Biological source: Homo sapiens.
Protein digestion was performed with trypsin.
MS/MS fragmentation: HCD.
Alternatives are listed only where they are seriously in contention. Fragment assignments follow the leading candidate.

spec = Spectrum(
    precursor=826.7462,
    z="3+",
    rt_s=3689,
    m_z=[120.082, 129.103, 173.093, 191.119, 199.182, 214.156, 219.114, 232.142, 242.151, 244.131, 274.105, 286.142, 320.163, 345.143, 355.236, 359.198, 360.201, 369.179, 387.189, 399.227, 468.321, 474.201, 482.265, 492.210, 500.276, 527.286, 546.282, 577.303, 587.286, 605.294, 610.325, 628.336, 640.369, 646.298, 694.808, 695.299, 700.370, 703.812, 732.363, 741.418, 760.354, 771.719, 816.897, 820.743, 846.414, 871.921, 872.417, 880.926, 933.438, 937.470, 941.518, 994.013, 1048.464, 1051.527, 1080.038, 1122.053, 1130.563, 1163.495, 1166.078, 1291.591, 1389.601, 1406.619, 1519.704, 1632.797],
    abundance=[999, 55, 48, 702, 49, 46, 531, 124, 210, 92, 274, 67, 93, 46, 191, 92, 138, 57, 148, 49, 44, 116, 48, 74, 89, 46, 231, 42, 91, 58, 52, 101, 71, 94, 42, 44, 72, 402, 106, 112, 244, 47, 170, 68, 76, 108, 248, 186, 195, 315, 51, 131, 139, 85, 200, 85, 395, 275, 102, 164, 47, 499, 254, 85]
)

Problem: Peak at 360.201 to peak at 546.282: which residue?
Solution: Spacing 186.081 -> tryptophan (W), residue mass 186.079.

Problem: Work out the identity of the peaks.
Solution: 120.082 is imm(F), 173.093 is internal AT, 191.119 is a2, 214.156 is internal IQ-28, 219.114 is b2, 232.142 is y2, 242.151 is internal IQ, 244.131 is internal N(+0.98)K, 274.105 is internal TGD, 286.142 is internal GDI, 320.163 is b3, 345.143 is internal ATGD, 355.236 is internal IIQ, 360.201 is y3, 387.189 is internal TGDI, 399.227 is internal GDII, 468.321 is internal IIQI, 474.201 is b5-18, 492.210 is b5, 546.282 is y4, 577.303 is a6, 587.286 is b6-18, 605.294 is b6, 646.298 is y10^2+, 694.808 is y11-18^2+, 695.299 is y11-17^2+, 700.370 is b7-18, 703.812 is y11^2+, 732.363 is y5, 760.354 is y12^2+, 816.897 is y13^2+, 820.743 is precursor-18^3+, 846.414 is y6, 871.921 is y14-18^2+, 872.417 is y14-17^2+, 880.926 is y14^2+, 933.438 is y7, 937.470 is y15^2+, 941.518 is b9-18, 994.013 is y16^2+, 1048.464 is y8, 1051.527 is y17^2+, 1080.038 is y18^2+, 1122.053 is y19-17^2+, 1130.563 is y19^2+, 1163.495 is y9, 1166.078 is y20^2+, 1291.591 is y10, 1389.601 is y11-17, 1406.619 is y11, 1519.704 is y12

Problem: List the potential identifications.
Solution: FATGDIIQIIN(+0.98)KDDSNWWQGR 0.99